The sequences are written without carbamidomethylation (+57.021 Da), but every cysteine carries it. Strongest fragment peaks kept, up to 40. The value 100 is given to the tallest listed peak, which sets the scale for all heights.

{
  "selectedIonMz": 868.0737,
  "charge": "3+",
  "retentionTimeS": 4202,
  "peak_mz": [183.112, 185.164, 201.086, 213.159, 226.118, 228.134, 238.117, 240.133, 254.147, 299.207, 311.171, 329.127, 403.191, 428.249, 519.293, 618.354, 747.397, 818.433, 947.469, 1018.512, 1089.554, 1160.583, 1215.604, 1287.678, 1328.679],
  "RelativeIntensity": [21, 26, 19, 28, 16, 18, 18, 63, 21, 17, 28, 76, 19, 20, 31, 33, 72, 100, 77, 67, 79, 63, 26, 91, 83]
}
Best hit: AGVVTCPTCPACPAAAAEAEVVSSAR
Confidence: very likely, 90%
Mods: only the fixed ones | Molecular formula: C106H176N32O38S3 | Error: +0.3 ppm | Intensity explained: 76% | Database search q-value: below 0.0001 | Protein: Adenylyl-sulfate kinase (PANT1444_LOCUS11731, A0A7S0HQZ9) | Protein positions: 140-165 | Species: Phaeocystis antarctica | Order taken from the database: A1-V3, V4-T5, C6-C12, P13-A14, V22-R26
Peak labels:
| m/z | ion |
|---|---|
| 201.09 | internal AE |
| 228.13 | b_3 |
| 240.13 | internal PAA |
| 311.17 | internal PAAA |
| 329.13 | internal CPA |
| 403.19 | y_4-17 |
| 428.25 | b_5 |
| 519.29 | y_5 |
| 618.35 | y_6 |
| 747.40 | y_7 |
| 818.43 | y_8 |
| 947.47 | y_9 |
| 1018.51 | y_10 |
| 1089.55 | y_11 |
| 1160.58 | y_12 |
| 1328.68 | y_14 |

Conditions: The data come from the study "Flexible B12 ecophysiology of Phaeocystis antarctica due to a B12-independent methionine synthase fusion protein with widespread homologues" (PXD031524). The sample was sourced from Phaeocystis antarctica. Enzyme used for proteolysis: trypsin. Instrument | Q Exactive.